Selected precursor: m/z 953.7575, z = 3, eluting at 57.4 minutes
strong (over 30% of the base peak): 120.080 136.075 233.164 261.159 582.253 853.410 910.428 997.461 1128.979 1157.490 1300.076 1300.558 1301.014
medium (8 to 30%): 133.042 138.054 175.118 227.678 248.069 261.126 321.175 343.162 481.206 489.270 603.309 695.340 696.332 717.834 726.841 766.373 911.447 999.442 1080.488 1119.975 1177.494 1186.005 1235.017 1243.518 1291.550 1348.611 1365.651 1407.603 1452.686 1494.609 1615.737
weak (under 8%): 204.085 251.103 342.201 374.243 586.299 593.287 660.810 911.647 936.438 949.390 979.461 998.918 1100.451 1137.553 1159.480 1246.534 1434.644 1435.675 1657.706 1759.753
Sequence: FLLDNPYTHTYSYSC(cam)SGSAITC(cam)SSK
Est. probability: 0.99
Mods: carbamidomethylation on C15 and carbamidomethylation on C22 | Calculated mass: 2858.2527 Da | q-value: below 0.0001 | Source protein: Phospholipase A2 (PLA2G1B, P04054) | Protein positions: 85-109 | Precursor neutral mass: 2858.251 Da
Fragment matches: 233.164: a2, 261.159: b2, 582.253: y5, 997.461: y10, 910.428: y9, 120.080: immonium F, 1128.979: y20++, 1300.076: y23++, 136.075: immonium Y, 1157.490: y11, 853.410: y8, 766.373: y7, 695.340: y6, 1243.518: y22++, 1186.005: y21++, 1291.550: y23-NH3++, 481.206: y4, 1494.609: y14, 489.270: b4, 133.042: immonium C(cam), 1452.686: b12, 321.175: y3, 248.069: internal-SC(cam), 1365.651: b11, 1119.975: y20-H2O++, 726.841: b12++, 1407.603: y13, 1177.494: y21-NH3++, 1235.017: y22-NH3++, 603.309: b5, 1348.611: b11-NH3, 343.162: internal-LDN, 1615.737: b13, 717.834: b12-H2O++, 1435.675: b12-NH3, 1657.706: y15, 979.461: y10-H2O, 1434.644: b12-H2O, 374.243: b3, 251.103: internal-YS, 342.201: internal-LLD, 593.287: b10-NH3++, 998.918: y18++

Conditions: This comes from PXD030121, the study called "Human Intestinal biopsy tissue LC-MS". This one is from Homo sapiens. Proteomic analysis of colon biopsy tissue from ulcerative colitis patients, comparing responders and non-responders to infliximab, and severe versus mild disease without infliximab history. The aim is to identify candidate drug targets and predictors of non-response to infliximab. The sample: material: colon biopsy tissue; clinical group: severe ulcerative colitis; treatment: none (no infliximab history). For digestion, trypsin was used. The measurements used Orbitrap Exploris 480 as the mass spectrometer and HCD for fragmentation.